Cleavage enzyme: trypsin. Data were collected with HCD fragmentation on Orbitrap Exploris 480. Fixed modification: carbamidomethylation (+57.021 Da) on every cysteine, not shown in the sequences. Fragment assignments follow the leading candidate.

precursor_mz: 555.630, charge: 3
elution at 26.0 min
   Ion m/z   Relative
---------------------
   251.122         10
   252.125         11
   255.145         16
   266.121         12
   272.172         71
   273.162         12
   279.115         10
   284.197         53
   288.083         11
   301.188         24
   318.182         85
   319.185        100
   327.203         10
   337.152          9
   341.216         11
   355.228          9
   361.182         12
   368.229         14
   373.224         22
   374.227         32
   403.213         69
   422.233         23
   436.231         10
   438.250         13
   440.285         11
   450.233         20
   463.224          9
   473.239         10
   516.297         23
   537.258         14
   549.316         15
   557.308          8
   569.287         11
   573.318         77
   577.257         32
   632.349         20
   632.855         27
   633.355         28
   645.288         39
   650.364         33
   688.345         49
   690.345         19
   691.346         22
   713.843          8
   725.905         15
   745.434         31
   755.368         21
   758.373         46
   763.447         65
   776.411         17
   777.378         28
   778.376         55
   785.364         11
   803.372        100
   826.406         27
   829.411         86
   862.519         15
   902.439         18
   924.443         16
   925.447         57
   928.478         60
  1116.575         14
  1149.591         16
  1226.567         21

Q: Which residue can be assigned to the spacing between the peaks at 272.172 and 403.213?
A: Gap: 131.041 | Match: methionine (M) | Residue mass: 131.040

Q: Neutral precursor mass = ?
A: 1663.868 Da; that is (m/z − 1.00728) times 3.

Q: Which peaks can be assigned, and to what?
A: 255.15 y2-17; 272.17 y2; 288.08 int DDG; 373.22 b8-18^2; 403.21 y3; 516.30 y4; 549.32 b6; 573.32 y5; 632.35 b7-18; 650.36 b7; 688.35 y6; 745.43 b8-18; 763.45 b8; 785.36 y7-18; 803.37 y7; 862.52 b9; 902.44 y8; 1116.58 y10; 1149.59 b12

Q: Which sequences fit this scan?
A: LAGAHVTLVDDGLMPR - high
Likely interfering peptide: ALFSLTDEGR (2+), giving 361.18 y3; 577.26 y5; 690.35 y6; 777.38 y7; 924.44 y8